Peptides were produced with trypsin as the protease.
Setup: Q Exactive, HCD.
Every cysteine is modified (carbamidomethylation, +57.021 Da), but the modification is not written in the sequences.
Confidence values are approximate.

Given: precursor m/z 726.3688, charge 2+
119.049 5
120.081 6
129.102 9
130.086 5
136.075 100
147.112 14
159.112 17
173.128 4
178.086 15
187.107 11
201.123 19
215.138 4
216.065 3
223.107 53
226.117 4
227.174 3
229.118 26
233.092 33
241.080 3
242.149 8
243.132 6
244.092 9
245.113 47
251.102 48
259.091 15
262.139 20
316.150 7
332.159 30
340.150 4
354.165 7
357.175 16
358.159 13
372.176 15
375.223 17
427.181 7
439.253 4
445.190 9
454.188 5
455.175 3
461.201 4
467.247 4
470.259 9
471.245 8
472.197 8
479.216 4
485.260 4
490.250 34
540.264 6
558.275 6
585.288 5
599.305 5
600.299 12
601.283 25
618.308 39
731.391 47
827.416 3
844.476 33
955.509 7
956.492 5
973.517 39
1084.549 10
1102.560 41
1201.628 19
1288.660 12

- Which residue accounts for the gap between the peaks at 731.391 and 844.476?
  The residue mass of leucine or isoleucine (L/I) is 113.084, which matches the gap of 113.085.

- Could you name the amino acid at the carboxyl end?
  It is lysine (K).

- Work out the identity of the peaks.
  - 147.11: y1 +K
- 262.14: y2 +D
- 375.22: y3 +L
- 490.25: y4 +D
- 618.31: y5 +Q
- 731.39: y6 +I
- 844.48: y7 +L
- 973.52: y8 +E
- 1102.56: y9 +E
- 1201.63: y10 +V
- 1288.66: y11 +S
- 251.10: b2 +YS
- 479.22: b4 +VE
- 129.10: y1-18
- 130.09: y1-17
- 245.11: y2-17
- 600.30: y5-18
- 601.28: y5-17
- 955.51: y8-18
- 956.49: y8-17
- 1084.55: y9-18
- 233.09: b2-18
- 332.16: b3-18
- 461.20: b4-18
- 223.11: a2
- 159.11: internal-SV-28
- 187.11: internal-SV
- 201.12: internal-VE-28
- 215.14: internal-EL-28
- 227.17: internal-LI
- 229.12: internal-VE
- 241.08: internal-EE-18
- 242.15: internal-IQ
- 243.13: internal-EL
- 244.09: internal-QD
- 259.09: internal-EE
- 316.15: internal-SVE
- 340.15: internal-VEE-18
- 354.17: internal-EEL-18
- 357.18: internal-IQD
- 358.16: internal-VEE
- 372.18: internal-EEL
- 445.19: internal-SVEE
- 470.26: internal-LIQD
- 471.25: internal-VEEL
- 485.26: internal-EELI
- 136.08: Imm-Y

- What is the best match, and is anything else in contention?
  YSVEELIQDLDK (firm)

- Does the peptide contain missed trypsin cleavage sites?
  It has none.

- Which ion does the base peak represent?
  You are looking at Imm-Y at m/z 136.075, which corresponds to the immonium ion of tyrosine.

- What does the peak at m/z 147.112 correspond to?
  m/z 147.112 is due to y1, that is, the last residue (K), charge 1+.

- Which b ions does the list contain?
  b2 and b4.